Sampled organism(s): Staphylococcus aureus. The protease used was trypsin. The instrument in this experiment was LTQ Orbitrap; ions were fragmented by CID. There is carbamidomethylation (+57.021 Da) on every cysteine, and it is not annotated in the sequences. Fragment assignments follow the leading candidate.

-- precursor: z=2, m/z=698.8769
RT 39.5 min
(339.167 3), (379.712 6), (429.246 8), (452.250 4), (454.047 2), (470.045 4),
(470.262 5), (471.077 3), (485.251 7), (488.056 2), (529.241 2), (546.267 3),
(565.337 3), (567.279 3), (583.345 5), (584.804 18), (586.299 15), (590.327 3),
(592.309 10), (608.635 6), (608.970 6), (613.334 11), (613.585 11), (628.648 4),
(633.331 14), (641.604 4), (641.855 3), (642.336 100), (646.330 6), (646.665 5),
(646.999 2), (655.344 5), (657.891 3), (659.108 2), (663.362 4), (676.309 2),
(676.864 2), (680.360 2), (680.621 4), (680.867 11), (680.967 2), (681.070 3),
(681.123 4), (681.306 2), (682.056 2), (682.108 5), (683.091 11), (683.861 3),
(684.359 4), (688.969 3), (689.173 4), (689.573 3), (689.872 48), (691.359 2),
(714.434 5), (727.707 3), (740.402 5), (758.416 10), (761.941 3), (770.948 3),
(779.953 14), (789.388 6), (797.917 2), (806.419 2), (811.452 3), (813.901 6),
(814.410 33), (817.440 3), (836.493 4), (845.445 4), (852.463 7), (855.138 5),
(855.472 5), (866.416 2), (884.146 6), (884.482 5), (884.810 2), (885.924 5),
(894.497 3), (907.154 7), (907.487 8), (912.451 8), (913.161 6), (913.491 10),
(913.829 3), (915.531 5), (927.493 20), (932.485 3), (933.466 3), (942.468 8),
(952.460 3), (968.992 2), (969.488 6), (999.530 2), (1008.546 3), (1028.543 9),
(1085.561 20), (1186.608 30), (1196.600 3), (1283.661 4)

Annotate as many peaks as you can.
y3 +YFR (485.251); y4 +T (586.299); y6 +DI (814.410); y7 +I (927.493); y8 +T (1028.543); y9 +G (1085.561); y10 +T (1186.608); y11 +P (1283.661); y11++ (642.336); b5 (470.262); b6 +I (583.345); b8 +DI (811.452); y10-H2O++ (584.804); y11-H2O++ (633.331); b5-H2O (452.250); b6-H2O (565.337); b7-H2O (680.360); b9-H2O (894.497); prec-H2O++ (689.872)

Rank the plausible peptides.
IPTGTIDITYFR
Certainty: 99%

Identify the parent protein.
Bifunctional protein PyrR (pyrR, P65943), residues 61 to 72.

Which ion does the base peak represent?
Identity of m/z 642.336: y11++ - the last 11 residues (PTGTIDITYFR), charge 2+.